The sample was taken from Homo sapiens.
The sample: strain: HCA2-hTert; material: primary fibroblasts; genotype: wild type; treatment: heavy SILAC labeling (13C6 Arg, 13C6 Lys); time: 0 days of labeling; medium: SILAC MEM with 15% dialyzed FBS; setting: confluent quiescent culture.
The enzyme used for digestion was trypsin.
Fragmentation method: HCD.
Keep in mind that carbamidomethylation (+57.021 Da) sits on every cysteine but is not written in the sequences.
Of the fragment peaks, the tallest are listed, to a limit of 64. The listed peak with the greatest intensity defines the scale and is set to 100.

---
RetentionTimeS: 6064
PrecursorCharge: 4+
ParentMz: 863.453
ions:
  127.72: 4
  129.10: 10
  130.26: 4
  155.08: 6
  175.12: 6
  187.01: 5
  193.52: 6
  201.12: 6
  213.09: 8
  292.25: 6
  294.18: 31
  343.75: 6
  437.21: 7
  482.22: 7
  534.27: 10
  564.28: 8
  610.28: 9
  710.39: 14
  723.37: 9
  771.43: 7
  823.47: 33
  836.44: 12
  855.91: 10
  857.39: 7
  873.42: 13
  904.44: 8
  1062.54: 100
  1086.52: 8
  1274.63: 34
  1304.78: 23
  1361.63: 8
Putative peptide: KVEPGQAIPLTAVPGQGPPPGGQPDPELLQFCR
ID confidence: 90%
Modifications: only the fixed ones
Explained intensity: 70%
Backbone bonds with an ion: 12 of 32
Source protein: Chondroitin sulfate proteoglycan 4 (CSPG4, Q6UVK1)
Neutral mass: 3449.783 Da
Fragment ions: 1062.54 [y8] | 1274.63 [y10] | 823.47 [b8] | 1304.78 [b13] | 710.39 [b7] | 836.44 [y6] | 855.91 [y15++] | 534.27 [internal PGQGPP] | 610.28 [y4] | 723.37 [y5] | 213.09 [internal PD] | 904.44 [y16++] | 437.21 [internal PGQGP] | 482.22 [y3] | 155.08 [internal PG] | 175.12 [y1]